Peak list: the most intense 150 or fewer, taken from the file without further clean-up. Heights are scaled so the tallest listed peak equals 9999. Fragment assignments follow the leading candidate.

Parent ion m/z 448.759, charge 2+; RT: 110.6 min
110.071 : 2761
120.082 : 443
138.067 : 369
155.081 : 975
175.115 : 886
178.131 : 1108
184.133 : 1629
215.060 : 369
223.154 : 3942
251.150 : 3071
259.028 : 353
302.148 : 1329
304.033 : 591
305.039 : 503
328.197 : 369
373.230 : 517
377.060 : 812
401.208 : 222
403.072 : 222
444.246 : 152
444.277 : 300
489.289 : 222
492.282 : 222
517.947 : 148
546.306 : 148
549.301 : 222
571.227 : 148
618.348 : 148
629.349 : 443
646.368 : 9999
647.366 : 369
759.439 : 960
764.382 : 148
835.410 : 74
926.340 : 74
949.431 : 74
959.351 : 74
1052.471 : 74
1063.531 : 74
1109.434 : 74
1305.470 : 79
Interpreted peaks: no assignments
Assignment: no peptide assigned

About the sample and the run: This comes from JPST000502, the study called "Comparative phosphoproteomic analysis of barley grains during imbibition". Conditions of this sample: organism: Hordeum vulgare; strain: Golden Promise; material: embryo; extract: phosphopeptide enrichment (HAMMOC, titania). The protease here was trypsin. The measurements were made on TripleTOF 5600.